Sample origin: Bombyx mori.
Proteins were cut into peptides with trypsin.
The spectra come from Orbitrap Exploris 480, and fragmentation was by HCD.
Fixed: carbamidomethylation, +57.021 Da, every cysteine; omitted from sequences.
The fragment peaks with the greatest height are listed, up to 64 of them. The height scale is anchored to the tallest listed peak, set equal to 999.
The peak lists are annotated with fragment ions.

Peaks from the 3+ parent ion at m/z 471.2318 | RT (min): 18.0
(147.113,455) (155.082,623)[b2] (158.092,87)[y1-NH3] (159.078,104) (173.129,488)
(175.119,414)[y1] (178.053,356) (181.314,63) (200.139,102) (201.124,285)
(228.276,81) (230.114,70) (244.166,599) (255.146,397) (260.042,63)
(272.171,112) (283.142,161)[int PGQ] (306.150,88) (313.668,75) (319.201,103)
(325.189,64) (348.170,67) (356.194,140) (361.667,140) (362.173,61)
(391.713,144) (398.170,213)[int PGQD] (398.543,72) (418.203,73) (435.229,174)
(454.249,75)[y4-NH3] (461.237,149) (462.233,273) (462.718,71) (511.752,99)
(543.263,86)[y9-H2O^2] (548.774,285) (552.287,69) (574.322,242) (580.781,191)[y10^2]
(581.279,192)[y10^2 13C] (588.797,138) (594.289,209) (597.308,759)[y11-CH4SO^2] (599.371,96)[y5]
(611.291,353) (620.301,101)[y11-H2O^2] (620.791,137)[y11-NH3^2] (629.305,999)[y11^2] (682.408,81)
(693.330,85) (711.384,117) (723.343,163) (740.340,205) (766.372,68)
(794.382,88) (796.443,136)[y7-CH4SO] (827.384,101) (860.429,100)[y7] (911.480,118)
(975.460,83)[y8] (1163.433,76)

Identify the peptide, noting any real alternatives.
GPPGQDNM(ox)KPAQR (prob. 0.95)
Probably mixed in: ASAHLEGGAK, charge 2, m/z 470.75; its peaks: y1 147.113, b2 159.078, b3 230.114, y5 461.237, y6 574.322, y7 711.384, b8 723.343, b9 794.382